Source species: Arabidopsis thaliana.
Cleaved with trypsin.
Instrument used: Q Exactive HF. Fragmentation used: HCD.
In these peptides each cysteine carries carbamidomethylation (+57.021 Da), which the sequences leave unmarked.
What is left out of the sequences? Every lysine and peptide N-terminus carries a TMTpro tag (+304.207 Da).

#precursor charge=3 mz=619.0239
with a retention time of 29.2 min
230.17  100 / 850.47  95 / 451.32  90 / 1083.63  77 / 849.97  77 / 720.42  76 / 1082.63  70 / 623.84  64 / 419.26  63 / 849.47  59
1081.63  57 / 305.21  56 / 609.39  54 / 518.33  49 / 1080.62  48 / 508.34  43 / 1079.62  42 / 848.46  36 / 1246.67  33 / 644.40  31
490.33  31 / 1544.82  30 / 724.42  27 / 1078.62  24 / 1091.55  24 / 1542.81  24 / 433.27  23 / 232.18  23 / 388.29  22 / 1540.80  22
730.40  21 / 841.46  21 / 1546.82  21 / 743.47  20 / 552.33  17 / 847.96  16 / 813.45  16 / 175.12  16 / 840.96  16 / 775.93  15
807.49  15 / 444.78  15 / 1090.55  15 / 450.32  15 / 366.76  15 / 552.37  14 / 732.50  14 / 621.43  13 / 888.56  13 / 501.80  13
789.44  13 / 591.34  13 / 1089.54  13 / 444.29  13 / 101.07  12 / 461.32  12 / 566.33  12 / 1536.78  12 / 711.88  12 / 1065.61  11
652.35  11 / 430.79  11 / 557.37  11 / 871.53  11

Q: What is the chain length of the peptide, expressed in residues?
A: Its length is 11 residues.

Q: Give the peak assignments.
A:
101.07 Imm-Q
305.21 intact tag
444.78 b5^2+
451.32 y1
461.32 b1
501.80 b6^2+
552.37 y2
557.37 b2-NH3
566.33 b7^2+
609.39 y3
623.84 b8^2+
644.40 b3-NH3
652.35 b9^2+
724.42 y4
743.47 b4-NH3
871.53 b5-NH3
888.56 b5
1246.67 b8

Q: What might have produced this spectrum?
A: RISVQNEDGTK
Assignment confidence: 99%

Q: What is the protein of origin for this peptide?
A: rRNA 2'-O-methyltransferase fibrillarin 1 (FIB1, Q9FEF8), residues 105 to 115 (shared; other genes: 4).

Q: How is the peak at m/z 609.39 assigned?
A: The signal at m/z 609.39 corresponds to y3, namely the last 3 residues (GTK), charge 1+.